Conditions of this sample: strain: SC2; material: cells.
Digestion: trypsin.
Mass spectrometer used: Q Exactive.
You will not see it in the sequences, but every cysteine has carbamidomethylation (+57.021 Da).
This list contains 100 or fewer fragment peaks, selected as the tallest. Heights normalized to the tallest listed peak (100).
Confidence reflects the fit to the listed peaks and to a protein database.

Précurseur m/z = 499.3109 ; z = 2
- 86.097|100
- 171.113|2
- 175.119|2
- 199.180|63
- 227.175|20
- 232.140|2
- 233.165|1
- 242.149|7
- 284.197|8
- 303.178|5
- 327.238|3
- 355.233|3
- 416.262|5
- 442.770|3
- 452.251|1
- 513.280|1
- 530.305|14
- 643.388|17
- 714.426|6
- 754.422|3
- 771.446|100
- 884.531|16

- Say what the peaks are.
  - 86.10: imm(L/I)
- 771.45: y_8
- 199.18: a_2
- 227.18: b_2
- 643.39: y_6
- 884.53: y_9
- 530.31: y_5
- 284.20: b_3
- 242.15: internal LGA
- 714.43: y_7
- 303.18: y_3
- 416.26: y_4
- 327.24: a_4
- 754.42: y_8-NH3
- 355.23: b_4
- 442.77: y_9^2
- 171.11: internal LG
- 175.12: y_1
- 232.14: y_2
- 513.28: y_5-NH3

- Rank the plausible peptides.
  ILGALNLAGR
Certainty: secure

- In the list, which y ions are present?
  y1, y2, y3, y4, y5, y6, y7, y8 and y9.

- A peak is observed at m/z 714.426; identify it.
  It is y_7 at m/z 714.426: the last 7 residues (ALNLAGR), charge 1+.

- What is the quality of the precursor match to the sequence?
  Calculated m/z: 499.3113; error: -0.8 ppm.